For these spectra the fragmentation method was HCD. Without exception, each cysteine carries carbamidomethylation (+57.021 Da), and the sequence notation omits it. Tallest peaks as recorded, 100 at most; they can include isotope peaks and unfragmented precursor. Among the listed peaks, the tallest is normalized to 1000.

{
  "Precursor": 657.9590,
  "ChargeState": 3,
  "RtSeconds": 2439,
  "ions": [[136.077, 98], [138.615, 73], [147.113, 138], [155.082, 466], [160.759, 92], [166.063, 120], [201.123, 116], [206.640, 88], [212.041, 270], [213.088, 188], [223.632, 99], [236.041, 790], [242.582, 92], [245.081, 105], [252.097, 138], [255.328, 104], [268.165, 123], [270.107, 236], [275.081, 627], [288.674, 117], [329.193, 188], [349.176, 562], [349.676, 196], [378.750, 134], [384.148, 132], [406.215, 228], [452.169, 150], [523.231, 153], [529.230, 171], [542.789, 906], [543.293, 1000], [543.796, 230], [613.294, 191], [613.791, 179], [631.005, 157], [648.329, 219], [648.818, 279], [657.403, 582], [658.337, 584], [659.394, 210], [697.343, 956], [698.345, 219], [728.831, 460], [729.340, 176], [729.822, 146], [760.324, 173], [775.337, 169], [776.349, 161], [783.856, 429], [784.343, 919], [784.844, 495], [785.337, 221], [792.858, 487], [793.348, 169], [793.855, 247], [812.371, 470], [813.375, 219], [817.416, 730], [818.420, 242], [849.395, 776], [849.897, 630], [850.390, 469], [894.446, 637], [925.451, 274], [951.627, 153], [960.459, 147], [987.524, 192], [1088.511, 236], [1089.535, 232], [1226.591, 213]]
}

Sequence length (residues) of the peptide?
16 residues in total.

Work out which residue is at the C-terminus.
Lysine (K)

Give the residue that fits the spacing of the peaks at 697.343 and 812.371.
The spacing of 115.028 matches aspartate (D), whose residue mass is 115.027.

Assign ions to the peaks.
y(1) 147.113
y(3) 406.215
y(6) 697.343
y(6)^2 349.176
y(7) 812.371
y(8) 925.451
y(9) 1088.511
y(10)^2 613.294
y(11)^2 648.818
y(12)^2 728.831
y(13)^2 792.858
y(14)^2 849.395
b(2) 275.081
y(13)-18^2 783.856
y(13)-17^2 784.343
internal GP 155.082
internal DGP 270.107
internal GPHC 452.169
imm. Y 136.077
y(6)^2 13C 349.676
y(10)^2 13C 613.791
y(6) 13C 698.345
y(13)-17^2 13C 784.844
y(7) 13C 813.375
y(14)^2 13C 849.897

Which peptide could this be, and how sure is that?
NCIQCAHYIDGPHCVK
Assignment confidence: almost certain, 99%